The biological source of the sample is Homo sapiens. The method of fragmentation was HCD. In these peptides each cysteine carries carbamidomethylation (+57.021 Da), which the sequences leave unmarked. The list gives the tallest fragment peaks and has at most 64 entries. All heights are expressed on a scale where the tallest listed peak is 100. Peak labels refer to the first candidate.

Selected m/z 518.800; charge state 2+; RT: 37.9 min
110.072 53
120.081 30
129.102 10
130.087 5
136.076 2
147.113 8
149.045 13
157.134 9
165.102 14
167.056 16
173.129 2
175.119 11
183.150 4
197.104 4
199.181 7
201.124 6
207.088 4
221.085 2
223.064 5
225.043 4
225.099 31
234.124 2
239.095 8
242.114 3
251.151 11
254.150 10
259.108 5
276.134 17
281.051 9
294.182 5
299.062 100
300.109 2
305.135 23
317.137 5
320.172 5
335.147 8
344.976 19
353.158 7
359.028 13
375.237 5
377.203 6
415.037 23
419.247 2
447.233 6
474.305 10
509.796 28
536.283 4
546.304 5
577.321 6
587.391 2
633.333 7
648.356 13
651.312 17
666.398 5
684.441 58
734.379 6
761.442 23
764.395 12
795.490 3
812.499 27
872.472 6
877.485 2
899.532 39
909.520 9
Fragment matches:
175.119	y1 +R
375.237	y3 +SI
474.305	y4 +V
587.391	y5 +I
684.441	y6 +P
812.499	y7 +Q
899.532	y8 +S
225.099	b2 +HS
353.158	b3 +Q
207.088	b2-H2O
335.147	b3-H2O
197.104	a2
509.796	p-H2O++
110.072	Imm-H
Best match: HSQPIVSIR
Probability correct: 99%
Other candidates: none
Calculated mass: 1035.5825 Da
Matched intensity: 35%
Protein match: Amyloid beta precursor protein binding family B member 2 (APBB2, Q92870)
Precursor neutral mass: 1035.585 Da
Order not fixed by the main ion series: S7-I8